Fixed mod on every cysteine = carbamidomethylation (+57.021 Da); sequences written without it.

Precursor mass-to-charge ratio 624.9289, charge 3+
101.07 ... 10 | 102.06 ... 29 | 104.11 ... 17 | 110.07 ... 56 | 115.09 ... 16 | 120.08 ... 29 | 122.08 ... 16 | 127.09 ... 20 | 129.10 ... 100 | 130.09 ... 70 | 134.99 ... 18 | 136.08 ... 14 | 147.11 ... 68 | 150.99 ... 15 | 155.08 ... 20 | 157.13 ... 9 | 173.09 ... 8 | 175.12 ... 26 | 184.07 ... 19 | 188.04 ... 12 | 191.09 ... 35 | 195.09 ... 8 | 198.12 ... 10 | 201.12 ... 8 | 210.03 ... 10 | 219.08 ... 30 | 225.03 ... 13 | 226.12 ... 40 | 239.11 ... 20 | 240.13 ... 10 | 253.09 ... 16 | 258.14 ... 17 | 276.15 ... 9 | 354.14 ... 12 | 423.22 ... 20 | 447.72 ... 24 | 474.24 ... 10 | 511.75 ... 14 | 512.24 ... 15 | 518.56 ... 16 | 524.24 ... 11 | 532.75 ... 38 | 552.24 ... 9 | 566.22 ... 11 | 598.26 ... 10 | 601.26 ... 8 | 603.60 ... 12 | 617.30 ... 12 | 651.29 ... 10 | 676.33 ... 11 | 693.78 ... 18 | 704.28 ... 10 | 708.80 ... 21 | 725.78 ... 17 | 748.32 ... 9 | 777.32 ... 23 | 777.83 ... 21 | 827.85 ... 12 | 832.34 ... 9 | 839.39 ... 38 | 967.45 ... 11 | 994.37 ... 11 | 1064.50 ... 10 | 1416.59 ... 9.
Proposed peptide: M(+15.99)ATHDYDEAREDFEK
Confidence: 0.99
Modifications: oxidation on M1
Elemental formula: C78H113N21O31S
Calculated mass: 1871.7632 Da
Error: +0.9 ppm
Precursor neutral mass: 1871.765 Da
Matched peaks:
| m/z | ion |
|---|---|
| 147.11 | y1 |
| 276.15 | y2 |
| 423.22 | y3 |
| 447.72 | y7++ |
| 512.24 | y8++ |
| 651.29 | y10++ |
| 1416.59 | y11 |
| 708.80 | y11++ |
| 518.56 | y12+++ |
| 827.85 | y13++ |
| 552.24 | y13+++ |
| 219.08 | b2 |
| 725.78 | b12++ |
| 129.10 | y1-H2O |
| 130.09 | y1-NH3 |
| 258.14 | y2-H2O |
| 155.08 | b2-CH4SO |
| 191.09 | a2 |
| 603.60 | parent-CH4SO+++ |
| 354.14 | int THD |
| 102.06 | imm E |
| 110.07 | imm H |
| 120.08 | imm F |
| 136.08 | imm Y |
Likely interfering peptide: LAPQYEEAATR, charge 2, m/z 624.82; its peaks: y1 175.12, y6 676.33, y7 839.39, y8 967.45, y9 1064.50

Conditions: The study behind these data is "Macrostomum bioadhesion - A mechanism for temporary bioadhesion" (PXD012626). Sampled organism(s): Macrostomum lignano. Experimental condition: strain: DV1. Cleaved with trypsin. How were the spectra acquired? On Q Exactive, using HCD.